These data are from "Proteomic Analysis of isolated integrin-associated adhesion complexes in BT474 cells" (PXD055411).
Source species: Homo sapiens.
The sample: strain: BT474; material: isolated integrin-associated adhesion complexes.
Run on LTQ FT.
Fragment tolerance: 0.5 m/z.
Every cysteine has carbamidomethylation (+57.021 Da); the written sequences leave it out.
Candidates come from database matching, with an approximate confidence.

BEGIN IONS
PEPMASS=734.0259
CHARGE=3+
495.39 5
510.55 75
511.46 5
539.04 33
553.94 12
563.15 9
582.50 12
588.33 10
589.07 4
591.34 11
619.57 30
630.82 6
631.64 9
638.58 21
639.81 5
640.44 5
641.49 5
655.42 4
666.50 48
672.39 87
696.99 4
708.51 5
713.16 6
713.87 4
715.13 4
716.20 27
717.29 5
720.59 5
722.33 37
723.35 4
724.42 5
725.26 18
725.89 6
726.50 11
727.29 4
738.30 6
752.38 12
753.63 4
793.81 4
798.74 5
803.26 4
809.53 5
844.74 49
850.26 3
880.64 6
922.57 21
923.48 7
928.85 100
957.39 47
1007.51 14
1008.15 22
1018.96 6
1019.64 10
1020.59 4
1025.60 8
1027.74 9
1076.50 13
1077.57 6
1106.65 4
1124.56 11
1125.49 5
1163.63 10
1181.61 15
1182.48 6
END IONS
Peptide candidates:
#1 GETGPAGRP[+15.9949]GEVGPP[+15.9949]GPPGPAGEK (probable)
#2 GETGP[+15.9949]AGRPGEVGPP[+15.9949]GPPGPAGEK (outside chance)
The doubt is over which residue is modified.
Modified residues: oxidation on P9 and oxidation on P15
Molecular formula: C93H146N28O34
Monoisotopic mass: 2199.0556 Da
Mass error: +0.1 ppm
Explained intensity: 70%
Cleavages seen: 11 of 23
Taxon: Homo sapiens
Observed mass: 2199.056 Da
Order not shown by the fragments: G1-T3, P5-A6, G7-E11, P18-E23
Identified fragments, assuming the first: 510.55 is y(11)^2+; 539.04 is y(12)^2+; 553.94 is b(12)-18^2+; 563.15 is b(12)^2+; 582.50 is b(13)-18^2+; 588.33 is y(13)^2+; 591.34 is b(13)^2+; 619.57 is y(20)^3+; 638.58 is y(21)^3+; 655.42 is y(7); 672.39 is y(22)^3+ or y(15)-18^2+; 725.26 is b(16)^2+; 752.38 is y(8); 809.53 is y(9); 844.74 is y(18)^2+; 922.57 is y(10); 923.48 is y(10) isotope; 928.85 is y(20)^2+; 957.39 is y(21)^2+; 1007.51 is y(22)^2+ or b(11)-18; 1019.64 is y(11); 1020.59 is y(11) isotope; 1025.60 is b(11); 1027.74 is b(23)^2+; 1076.50 is y(12); 1077.57 is y(12) isotope; 1124.56 is b(12); 1125.49 is b(12) isotope; 1163.63 is b(13)-18; 1181.61 is b(13); 1182.48 is b(13) isotope